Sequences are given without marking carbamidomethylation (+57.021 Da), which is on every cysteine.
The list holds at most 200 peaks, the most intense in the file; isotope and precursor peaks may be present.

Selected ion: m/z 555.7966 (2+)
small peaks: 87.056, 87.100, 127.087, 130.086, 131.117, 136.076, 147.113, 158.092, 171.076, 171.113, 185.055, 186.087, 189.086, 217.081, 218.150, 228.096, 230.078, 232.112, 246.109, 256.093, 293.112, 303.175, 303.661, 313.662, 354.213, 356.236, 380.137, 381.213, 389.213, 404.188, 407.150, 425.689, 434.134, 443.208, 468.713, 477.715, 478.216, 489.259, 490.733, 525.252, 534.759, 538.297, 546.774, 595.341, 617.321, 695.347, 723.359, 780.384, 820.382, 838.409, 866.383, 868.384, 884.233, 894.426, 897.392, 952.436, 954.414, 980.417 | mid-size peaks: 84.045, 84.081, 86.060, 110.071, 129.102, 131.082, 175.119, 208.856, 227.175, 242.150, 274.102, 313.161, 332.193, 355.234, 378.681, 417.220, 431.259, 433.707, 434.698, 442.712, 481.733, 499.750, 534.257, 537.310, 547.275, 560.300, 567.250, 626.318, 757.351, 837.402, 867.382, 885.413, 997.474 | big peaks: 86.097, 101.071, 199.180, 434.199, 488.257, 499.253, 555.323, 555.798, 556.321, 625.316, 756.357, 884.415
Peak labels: 175.119 y1; 303.175 y2; 417.220 y3; 488.257 y4; 625.316 y5; 313.161 y5 2+; 756.357 y6; 378.681 y6 2+; 884.415 y7; 442.712 y7 2+; 499.253 y8 2+; 227.175 b2; 355.234 b3; 158.092 y1-NH3; 867.382 y7-NH3; 434.199 y7-NH3 2+; 199.180 a2; 555.798 precursor 2+; 186.087 AN internal; 242.150 LQ internal; 84.045 imm(Q-NH3); 86.097 imm(L/I); 87.056 imm(N); 101.071 imm(Q); 110.071 imm(H); 87.100 imm(L/I) isotope; 313.662 y5 2+ isotope; 356.236 b3 isotope; 434.698 y7-NH3 2+ isotope; 489.259 y4 isotope; 499.750 y8 2+ isotope; 626.318 y5 isotope; 868.384 y7-NH3 isotope; 885.413 y7 isotope
Candidate sequences:
1) ILQMHANQR (99%)
Modifications: none
Formula: C46H79N17O13S
Calculated mass: 1109.5764 Da
Precursor mass error: +2.0 ppm
Bonds covered: 8 of 8
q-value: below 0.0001
Neutral mass: 1109.579 Da
Order taken from the database: none

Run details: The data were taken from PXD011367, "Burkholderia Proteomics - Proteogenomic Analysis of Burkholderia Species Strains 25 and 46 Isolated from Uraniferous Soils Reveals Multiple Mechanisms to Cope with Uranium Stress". The sample was obtained from Burkholderia sp. H5.7(2011). Recorded for this sample: strain: SRS-46; genome: SAMN08567954; material: cells; treatment: uranyl nitrate; dose: 1000 µM uranium; time: 1 day; medium: 4 M medium with 0.04% yeast extract. The proteins underwent trypsin digestion. MS used: Q Exactive.